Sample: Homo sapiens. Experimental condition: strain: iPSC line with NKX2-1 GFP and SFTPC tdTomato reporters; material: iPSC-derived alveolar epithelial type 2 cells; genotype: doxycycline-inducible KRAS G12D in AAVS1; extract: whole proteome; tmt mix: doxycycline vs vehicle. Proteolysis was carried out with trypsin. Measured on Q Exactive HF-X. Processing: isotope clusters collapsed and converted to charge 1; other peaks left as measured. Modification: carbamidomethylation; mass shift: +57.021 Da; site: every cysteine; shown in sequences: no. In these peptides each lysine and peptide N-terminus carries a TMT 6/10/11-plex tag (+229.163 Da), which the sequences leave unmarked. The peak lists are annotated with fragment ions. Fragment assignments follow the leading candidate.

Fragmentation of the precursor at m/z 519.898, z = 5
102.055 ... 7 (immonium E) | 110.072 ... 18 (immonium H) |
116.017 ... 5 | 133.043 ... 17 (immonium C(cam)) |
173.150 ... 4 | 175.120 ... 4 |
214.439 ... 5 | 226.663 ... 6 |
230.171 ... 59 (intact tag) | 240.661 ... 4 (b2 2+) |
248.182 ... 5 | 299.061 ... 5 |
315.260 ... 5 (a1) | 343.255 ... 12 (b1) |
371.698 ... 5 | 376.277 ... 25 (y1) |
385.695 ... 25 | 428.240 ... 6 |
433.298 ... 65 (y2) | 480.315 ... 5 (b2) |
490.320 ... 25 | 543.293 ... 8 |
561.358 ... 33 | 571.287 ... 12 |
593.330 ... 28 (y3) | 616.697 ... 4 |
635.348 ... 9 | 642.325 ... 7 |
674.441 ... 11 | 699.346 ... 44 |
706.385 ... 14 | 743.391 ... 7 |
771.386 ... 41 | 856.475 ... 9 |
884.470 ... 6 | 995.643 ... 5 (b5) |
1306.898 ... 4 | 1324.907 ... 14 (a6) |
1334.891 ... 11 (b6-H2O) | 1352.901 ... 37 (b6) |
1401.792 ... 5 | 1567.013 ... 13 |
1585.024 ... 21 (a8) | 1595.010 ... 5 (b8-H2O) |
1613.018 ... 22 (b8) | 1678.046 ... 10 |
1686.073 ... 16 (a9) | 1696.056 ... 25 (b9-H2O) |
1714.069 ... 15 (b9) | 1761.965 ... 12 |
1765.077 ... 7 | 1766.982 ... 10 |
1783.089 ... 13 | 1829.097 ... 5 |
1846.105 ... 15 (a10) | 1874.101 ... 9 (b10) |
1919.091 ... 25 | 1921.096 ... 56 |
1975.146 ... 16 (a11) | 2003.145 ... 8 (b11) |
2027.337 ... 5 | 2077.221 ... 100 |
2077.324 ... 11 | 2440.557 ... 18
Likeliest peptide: IHTGKKPYTCECGK
Conf.: 99%
Formula: C103[13C]16H195N25[15N]4O30S2
Calculated monoisotopic mass: 2594.4484 Da
Intensity explained: 44%
Backbone bonds with an ion: 10 of 13
Taxon: Homo sapiens
Order not shown by the fragments: T3-K5, P7-Y8